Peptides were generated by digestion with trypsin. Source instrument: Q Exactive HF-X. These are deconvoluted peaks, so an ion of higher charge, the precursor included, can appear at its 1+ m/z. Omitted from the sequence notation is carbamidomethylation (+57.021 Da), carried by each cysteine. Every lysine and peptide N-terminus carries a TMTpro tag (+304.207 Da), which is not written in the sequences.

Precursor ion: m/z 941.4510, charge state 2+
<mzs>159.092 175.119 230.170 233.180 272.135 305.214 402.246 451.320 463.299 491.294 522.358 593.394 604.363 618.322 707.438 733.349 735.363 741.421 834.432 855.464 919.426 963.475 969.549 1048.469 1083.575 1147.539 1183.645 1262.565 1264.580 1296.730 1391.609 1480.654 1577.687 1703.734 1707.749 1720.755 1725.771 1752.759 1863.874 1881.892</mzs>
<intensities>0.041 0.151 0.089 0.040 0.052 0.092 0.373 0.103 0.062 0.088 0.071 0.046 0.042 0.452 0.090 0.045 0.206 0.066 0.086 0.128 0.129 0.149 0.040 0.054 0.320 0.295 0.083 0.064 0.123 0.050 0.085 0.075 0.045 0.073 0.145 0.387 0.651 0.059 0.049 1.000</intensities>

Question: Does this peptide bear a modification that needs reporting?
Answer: No modification to report.

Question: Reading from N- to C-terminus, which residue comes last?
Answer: It is arginine (R).

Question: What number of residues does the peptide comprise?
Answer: It contains 12 residues.

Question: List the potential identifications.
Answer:
1) WEDVEWDTDLNR: 99%

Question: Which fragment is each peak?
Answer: imm(W) 159.092, y1 175.119, y2-NH3 272.135, cleaved tag 305.214, y3 402.246, a1 463.299, b1 491.294, y5 618.322, y6 733.349, b3 735.363, b4 834.432, y7 919.426, b5 963.475, y8 1048.469, y9 1147.539, y10 1262.565, b7 1264.580, y11 1391.609, b9 1480.654, precursor 1881.892

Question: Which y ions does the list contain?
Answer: y1, y3, y5, y6, y7, y8, y9, y10 and y11.